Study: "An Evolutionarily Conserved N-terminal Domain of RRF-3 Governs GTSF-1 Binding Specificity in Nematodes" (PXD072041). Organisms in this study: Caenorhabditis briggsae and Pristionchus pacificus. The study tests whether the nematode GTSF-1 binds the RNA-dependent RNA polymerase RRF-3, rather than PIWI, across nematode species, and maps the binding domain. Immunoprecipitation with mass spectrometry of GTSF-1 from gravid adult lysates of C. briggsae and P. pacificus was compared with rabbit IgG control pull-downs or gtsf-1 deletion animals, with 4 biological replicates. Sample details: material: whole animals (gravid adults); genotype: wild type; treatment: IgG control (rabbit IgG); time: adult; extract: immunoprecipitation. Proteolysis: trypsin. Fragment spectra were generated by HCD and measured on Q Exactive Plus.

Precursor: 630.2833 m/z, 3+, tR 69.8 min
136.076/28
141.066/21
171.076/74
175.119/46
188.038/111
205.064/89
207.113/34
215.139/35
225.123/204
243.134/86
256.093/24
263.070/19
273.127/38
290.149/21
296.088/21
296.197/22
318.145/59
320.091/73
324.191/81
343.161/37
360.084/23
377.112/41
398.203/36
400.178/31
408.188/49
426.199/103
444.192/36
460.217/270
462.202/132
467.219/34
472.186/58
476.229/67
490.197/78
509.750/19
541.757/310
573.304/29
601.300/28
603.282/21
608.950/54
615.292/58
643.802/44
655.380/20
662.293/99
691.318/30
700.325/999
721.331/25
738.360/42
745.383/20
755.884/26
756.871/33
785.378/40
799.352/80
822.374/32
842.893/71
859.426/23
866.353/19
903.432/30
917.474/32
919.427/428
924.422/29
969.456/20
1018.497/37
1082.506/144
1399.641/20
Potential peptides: {"GM[+15.9949]DGLP[+15.9949]GFP[+15.9949]GLHGEP[+15.9949]GMR": 0.65, "GM[+15.9949]DGLP[+15.9949]GFP[+15.9949]GLHGEPGM[+15.9949]R": 0.10}
Observed mass: 1887.828 Da
Fragment ions for the first candidate:
b2-CH4SO: 141.066
internal P[+15.9949]G: 171.076
y1: 175.119
b2: 205.064
b3-CH4SO: 256.093
internal M[+15.9949]D: 263.070
internal P[+15.9949]GF: 318.145
b3: 320.091
b4: 377.112
y7²⁺: 400.178
b5-CH4SO: 426.199
a5: 462.202
b5-H2O: 472.186
y4: 476.229
b5: 490.197
y10²⁺: 541.757
internal P[+15.9949]GFP[+15.9949]GL: 601.300
parent-CH4SO³⁺: 608.950
y11²⁺: 615.292
y12²⁺: 643.802
y6: 662.293
y13-H2O²⁺: 691.318
y13²⁺: 700.325
y14²⁺: 756.871
y15²⁺: 785.378
y7: 799.352
y16²⁺: 842.893
y9: 969.456
y10: 1082.506
y13: 1399.641